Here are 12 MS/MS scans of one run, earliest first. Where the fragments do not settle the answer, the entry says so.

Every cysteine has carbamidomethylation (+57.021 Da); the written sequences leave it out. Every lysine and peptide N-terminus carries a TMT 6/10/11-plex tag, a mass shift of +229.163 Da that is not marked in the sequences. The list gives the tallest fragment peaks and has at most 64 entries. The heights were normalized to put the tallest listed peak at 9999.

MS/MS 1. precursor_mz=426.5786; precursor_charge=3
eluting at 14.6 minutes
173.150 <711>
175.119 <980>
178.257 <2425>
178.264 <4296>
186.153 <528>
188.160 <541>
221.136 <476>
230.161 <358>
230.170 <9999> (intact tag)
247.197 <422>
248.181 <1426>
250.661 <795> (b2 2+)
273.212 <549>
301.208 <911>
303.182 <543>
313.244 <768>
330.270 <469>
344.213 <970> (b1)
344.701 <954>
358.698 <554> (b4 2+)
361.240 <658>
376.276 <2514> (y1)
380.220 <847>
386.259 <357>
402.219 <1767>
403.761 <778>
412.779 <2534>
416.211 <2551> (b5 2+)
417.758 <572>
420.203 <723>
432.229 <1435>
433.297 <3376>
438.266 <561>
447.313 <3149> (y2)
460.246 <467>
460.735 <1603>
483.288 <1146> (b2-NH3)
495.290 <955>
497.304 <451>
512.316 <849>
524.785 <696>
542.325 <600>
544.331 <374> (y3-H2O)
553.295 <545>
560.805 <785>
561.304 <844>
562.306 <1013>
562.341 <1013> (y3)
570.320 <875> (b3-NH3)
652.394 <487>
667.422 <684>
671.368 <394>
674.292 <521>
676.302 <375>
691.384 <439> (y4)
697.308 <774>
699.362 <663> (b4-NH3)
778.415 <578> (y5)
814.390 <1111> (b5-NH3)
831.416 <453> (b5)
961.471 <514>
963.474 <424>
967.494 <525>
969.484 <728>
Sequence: NRSEDAK (0.98)
Calculated monoisotopic mass: 1276.7141 Da
Mass error: -0.1 ppm
Explained intensity: 38%
Backbone bonds with an ion: 6 of 6
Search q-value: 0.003
Observed mass: 1276.714 Da

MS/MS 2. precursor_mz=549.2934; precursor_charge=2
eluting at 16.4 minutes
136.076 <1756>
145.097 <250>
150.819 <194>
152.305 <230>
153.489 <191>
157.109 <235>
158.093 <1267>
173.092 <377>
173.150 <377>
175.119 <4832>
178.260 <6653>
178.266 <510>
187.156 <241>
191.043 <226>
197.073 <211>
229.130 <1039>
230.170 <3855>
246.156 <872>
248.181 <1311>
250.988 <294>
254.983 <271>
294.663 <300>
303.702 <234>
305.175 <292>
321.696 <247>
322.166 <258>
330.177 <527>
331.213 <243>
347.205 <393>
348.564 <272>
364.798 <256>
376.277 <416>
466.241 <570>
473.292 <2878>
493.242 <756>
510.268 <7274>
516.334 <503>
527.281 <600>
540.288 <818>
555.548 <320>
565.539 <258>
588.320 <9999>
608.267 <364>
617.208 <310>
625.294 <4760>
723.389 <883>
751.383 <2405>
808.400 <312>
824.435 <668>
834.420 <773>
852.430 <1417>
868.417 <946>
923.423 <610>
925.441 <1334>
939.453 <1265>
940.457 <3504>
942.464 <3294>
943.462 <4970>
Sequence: unidentified
Observed mass: 1096.572 Da

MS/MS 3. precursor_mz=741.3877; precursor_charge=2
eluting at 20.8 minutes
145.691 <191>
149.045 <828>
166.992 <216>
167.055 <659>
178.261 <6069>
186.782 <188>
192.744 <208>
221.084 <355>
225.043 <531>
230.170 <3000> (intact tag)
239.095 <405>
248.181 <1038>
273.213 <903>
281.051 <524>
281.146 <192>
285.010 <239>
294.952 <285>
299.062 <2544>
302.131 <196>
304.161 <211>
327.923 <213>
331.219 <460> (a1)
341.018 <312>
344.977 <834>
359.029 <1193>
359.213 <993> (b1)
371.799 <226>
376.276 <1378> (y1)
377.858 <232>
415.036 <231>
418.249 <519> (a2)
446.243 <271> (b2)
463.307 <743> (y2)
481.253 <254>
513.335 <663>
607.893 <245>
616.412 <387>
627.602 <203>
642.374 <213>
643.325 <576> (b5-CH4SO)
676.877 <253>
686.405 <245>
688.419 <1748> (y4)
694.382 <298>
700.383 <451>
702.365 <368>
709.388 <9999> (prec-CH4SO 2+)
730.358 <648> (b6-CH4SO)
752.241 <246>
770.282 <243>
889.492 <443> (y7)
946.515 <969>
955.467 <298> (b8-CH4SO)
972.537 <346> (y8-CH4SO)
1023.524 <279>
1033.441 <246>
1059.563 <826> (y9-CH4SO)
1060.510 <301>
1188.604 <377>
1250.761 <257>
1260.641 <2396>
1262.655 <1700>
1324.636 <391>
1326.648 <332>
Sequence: ESM[Oxidation]GGSPQSK (0.80) or other (0.20)
Observed mass: 1480.761 Da

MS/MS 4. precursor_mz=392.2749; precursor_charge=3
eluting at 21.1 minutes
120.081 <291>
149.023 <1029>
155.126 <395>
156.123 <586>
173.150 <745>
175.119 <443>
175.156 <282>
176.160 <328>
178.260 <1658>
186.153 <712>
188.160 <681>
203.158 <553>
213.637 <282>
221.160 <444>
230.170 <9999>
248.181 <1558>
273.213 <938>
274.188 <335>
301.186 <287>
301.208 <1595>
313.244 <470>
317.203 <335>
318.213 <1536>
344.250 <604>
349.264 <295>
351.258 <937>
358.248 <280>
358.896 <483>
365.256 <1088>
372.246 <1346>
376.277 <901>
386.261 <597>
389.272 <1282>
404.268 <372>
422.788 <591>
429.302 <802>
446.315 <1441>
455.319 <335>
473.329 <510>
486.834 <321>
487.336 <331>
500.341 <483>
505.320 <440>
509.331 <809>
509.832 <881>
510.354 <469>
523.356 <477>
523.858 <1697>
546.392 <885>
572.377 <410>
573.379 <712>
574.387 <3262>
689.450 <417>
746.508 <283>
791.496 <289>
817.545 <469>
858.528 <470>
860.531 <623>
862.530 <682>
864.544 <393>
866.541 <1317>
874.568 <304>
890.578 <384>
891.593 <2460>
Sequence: not identified
Observed mass: 1173.803 Da

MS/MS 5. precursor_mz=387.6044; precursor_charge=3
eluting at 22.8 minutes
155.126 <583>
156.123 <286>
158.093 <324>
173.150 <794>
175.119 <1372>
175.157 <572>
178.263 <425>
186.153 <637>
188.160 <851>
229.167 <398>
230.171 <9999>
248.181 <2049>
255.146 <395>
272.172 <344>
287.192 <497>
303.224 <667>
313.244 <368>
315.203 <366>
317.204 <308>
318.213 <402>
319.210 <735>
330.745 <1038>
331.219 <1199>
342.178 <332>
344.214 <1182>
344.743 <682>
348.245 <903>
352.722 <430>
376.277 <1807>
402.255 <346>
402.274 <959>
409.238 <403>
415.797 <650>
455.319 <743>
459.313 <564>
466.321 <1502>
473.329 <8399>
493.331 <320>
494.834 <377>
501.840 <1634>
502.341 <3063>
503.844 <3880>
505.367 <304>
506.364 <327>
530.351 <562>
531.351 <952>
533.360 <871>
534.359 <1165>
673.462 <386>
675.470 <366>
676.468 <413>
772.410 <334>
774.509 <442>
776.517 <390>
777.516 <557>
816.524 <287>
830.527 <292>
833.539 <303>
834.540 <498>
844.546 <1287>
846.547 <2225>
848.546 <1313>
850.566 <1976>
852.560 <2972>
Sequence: unidentified
Observed mass: 1159.791 Da

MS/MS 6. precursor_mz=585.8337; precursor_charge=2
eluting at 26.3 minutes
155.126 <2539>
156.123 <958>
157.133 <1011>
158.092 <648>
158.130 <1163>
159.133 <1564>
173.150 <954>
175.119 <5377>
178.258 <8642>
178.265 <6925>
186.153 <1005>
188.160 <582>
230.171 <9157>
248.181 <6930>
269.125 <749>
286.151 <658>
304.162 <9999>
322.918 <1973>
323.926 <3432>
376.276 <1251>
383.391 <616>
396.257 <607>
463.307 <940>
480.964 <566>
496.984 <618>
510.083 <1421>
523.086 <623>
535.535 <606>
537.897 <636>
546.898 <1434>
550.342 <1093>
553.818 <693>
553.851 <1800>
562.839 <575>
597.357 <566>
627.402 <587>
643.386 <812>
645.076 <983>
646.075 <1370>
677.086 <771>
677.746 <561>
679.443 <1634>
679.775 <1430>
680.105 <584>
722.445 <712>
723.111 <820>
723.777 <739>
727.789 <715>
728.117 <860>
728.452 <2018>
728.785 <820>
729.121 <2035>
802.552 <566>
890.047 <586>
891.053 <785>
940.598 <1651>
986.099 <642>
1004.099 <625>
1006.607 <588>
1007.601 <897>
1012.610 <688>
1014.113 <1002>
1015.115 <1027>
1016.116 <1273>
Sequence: unassigned
Observed mass: 1169.653 Da

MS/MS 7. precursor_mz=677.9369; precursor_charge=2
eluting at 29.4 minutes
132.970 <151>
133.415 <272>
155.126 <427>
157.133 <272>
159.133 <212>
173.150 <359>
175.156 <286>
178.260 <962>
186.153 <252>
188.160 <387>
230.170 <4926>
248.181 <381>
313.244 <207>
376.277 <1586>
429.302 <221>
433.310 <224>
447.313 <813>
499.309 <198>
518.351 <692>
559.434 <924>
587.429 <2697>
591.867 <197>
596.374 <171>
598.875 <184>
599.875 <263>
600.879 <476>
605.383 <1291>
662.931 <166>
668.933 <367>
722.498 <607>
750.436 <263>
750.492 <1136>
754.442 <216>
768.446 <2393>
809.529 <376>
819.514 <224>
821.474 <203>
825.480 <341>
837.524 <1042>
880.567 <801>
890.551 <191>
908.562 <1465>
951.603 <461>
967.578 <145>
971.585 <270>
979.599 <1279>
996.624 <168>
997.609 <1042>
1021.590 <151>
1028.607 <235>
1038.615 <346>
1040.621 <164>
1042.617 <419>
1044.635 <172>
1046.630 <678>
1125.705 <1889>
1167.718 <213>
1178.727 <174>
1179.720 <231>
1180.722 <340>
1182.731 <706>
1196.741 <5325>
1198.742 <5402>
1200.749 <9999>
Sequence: none found
Observed mass: 1353.859 Da

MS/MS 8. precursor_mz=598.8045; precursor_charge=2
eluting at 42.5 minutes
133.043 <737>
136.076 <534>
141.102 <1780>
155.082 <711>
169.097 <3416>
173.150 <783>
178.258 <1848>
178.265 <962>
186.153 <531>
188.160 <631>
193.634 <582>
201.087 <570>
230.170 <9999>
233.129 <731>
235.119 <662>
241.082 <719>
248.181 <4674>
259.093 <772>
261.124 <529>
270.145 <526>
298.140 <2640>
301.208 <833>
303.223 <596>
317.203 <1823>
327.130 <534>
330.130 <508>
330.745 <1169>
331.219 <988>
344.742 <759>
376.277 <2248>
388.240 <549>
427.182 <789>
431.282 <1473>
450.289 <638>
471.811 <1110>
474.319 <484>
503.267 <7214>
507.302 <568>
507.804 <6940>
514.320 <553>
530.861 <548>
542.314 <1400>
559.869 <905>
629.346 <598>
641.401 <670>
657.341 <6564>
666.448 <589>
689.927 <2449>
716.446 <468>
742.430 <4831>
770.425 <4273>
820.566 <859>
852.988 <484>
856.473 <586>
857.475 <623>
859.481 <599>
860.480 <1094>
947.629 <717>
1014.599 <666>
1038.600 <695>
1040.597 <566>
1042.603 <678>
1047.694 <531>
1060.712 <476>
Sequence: unknown
Observed mass: 1195.594 Da

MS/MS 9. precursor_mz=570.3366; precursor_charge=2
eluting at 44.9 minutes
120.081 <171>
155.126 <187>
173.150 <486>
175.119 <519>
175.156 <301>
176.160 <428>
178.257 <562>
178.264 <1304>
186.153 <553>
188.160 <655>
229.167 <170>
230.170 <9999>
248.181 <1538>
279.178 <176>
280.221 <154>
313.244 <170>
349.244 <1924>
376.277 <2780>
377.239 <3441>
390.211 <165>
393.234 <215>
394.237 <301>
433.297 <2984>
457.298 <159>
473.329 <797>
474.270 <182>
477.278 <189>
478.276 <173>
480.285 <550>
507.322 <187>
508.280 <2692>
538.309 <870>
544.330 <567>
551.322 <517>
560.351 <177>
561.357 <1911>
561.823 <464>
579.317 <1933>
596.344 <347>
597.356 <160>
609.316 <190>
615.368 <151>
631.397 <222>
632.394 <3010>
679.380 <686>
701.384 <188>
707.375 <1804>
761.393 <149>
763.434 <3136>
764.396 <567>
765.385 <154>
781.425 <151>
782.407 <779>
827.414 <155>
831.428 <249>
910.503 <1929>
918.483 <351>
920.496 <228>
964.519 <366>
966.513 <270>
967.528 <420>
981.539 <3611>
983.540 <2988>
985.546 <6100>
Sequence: unknown
Observed mass: 1138.659 Da

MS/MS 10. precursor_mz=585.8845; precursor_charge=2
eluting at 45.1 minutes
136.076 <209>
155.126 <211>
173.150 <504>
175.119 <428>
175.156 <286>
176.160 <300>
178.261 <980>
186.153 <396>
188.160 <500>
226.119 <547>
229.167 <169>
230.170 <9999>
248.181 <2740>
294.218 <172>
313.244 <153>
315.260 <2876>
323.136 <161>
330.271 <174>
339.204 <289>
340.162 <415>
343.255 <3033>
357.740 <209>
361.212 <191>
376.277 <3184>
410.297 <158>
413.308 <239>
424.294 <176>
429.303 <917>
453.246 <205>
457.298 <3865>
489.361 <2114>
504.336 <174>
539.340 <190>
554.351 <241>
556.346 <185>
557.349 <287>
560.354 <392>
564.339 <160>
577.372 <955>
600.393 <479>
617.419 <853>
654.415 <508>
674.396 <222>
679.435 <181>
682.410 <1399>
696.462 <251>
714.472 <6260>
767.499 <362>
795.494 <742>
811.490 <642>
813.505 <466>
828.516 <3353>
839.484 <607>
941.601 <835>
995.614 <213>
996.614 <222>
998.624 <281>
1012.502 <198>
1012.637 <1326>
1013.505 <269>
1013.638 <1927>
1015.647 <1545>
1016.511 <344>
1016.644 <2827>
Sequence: no peptide assigned
Observed mass: 1169.754 Da

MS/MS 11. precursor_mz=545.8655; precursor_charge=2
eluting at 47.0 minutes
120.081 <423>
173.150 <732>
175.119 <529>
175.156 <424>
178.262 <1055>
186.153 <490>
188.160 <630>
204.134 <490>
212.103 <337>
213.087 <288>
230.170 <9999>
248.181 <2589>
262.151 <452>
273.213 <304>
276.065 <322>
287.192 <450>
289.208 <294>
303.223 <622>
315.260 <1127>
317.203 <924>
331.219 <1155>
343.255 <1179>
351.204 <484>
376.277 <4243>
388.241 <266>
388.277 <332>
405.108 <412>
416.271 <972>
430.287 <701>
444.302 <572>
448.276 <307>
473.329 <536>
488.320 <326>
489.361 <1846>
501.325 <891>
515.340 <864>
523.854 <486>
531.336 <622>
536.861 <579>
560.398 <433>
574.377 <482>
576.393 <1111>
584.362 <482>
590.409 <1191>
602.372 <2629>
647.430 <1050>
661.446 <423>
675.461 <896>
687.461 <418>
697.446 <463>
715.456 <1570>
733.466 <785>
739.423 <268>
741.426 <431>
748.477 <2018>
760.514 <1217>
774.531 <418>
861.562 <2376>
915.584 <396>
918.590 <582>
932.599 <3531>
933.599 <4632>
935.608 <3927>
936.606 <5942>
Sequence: no peptide assigned
Observed mass: 1089.716 Da

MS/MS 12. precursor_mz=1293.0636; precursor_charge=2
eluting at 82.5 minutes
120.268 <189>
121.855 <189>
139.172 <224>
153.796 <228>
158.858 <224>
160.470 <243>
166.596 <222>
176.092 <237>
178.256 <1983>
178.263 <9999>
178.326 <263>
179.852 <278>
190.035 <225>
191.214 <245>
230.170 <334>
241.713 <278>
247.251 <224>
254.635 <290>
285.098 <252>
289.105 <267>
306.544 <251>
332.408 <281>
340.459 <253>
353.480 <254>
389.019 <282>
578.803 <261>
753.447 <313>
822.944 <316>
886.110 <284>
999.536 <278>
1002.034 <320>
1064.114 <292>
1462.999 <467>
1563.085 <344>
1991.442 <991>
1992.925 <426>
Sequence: no peptide assigned
Observed mass: 2584.113 Da

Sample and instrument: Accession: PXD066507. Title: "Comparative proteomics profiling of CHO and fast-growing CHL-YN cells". The origin of the sample is Cricetulus griseus. The peptides result from digestion with trypsin. Fragmentation by HCD; spectra measured on Orbitrap Fusion Lumos.